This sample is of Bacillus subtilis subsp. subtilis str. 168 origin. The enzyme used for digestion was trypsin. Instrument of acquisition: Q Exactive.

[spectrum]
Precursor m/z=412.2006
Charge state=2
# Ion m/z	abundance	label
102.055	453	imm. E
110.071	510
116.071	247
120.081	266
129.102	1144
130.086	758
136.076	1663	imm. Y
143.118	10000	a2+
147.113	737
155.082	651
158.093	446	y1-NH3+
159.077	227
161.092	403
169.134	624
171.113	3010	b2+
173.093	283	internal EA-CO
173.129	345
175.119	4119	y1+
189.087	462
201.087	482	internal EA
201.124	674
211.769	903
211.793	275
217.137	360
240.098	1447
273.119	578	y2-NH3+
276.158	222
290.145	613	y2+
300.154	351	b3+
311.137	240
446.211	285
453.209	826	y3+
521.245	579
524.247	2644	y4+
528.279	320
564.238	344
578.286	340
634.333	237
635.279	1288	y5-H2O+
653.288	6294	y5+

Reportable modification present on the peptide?
Modifications to report: none.

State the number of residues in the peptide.
It has 7 residues.

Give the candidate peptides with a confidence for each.
AVEAYDR - 0.99

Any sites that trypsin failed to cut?
It has none.